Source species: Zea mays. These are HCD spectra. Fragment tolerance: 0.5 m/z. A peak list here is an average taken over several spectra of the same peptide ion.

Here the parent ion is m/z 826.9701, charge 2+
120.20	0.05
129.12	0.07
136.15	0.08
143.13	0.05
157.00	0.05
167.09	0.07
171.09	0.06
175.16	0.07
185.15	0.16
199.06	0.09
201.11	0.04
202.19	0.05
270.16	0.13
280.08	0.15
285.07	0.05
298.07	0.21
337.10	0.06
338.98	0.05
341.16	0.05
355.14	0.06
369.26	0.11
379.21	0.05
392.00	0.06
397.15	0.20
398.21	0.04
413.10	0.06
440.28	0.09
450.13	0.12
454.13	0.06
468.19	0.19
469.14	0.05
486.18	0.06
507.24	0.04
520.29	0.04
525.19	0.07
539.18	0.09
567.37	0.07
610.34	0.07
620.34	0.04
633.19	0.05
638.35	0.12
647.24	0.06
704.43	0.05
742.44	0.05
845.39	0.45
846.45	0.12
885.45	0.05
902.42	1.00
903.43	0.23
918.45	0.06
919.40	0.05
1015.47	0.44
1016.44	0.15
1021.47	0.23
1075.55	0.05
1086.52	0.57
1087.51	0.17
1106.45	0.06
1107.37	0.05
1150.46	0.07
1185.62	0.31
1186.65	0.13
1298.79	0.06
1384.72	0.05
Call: GIPSLVAIGPTGQTVSR, near certain
Molecular formula: C72H125N21O23; Calculated mass: 1651.9257 Da
Peak annotations: 175.16 (y1) | 647.24 (y6) | 845.39 (y8) | 902.42 (y9) | 1015.47 (y10) | 1086.52 (y11) | 1185.62 (y12) | 1298.79 (y13) | 171.09 (b2) | 355.14 (b4) | 468.19 (b5) | 567.37 (b6) | 638.35 (b7) | 157.00 (y1-H2O) | 885.45 (y9-NH3) | 337.10 (b4-H2O) | 450.13 (b5-H2O) | 620.34 (b7-H2O) | 143.13 (a2) | 440.28 (a5) | 539.18 (a6) | 610.34 (a7) | 469.14 (b5+i) | 846.45 (y8+i) | 903.43 (y9+i) | 1016.44 (y10+i) | 1087.51 (y11+i) | 1186.65 (y12+i)